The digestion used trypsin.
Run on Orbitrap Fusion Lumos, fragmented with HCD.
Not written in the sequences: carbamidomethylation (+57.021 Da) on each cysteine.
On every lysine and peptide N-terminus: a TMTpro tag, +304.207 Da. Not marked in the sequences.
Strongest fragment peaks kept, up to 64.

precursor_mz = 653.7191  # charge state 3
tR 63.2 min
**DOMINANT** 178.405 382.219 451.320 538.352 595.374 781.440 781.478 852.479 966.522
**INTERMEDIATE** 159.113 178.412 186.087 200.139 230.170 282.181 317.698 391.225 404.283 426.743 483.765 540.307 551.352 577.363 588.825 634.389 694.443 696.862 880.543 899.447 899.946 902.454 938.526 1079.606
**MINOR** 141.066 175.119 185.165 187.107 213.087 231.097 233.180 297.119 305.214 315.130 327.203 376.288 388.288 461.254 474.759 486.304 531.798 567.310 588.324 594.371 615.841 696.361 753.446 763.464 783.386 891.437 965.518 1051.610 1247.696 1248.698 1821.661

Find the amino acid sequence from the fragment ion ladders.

The precursor appears at m/z 653.7191 with charge 3+; its neutral mass is 1958.135 Da.

y series read C-terminus first; origin at water plus a proton (19.018):
y1 451.320: +432.302 = K(+304.21)
y2 538.352: +87.032 = S
y3 595.374: +57.022 = G
y4 694.443: +99.069 = V
y5 781.478: +87.035 = S
y6 880.543: +99.065 = V
Difference between MH+ and the last y ion: 1078.60 = an unread stretch

b series, read from the N-terminus, starting from a proton (1.007):
b1 404.283: +403.276 = V with the terminal +304.21
b2 551.352: +147.069 = F
b4 781.440: +230.088 = a gap that could be E + T
b5 852.479: +71.039 = A
b6 966.522: +114.043 = N
b7 1079.606: +113.084 = L/I

Partial sequence: VF<230.088>ANLVSVGSK. L = Leu or Ile.

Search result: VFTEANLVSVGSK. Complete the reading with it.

230.088: TE, 230.090 by calculation
Whole peptide: calculated 1958.133 Da, measured 1958.135.

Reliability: firm, 99%
Peak identities: 159.113 internal-VS-CO, 186.087 internal-AN, 187.107 internal-VS, 213.087 internal-TE-H2O, 231.097 internal-TE, 297.119 internal-EAN-H2O, 305.214 tag ion, 315.130 internal-EAN, 327.203 internal-NLV, 376.288 a1, 404.283 b1, 451.320 y1, 538.352 y2, 551.352 b2, 577.363 y3-H2O, 595.374 y3, 634.389 b3-H2O, 694.443 y4, 753.446 a4, 763.464 y5-H2O, 781.440 b4, 781.478 y5, 852.479 b5, 880.543 y6, 938.526 a6, 966.522 b6, 1051.610 a7, 1079.606 b7, 1247.696 b9-H2O, 1248.698 b9-H2O M+1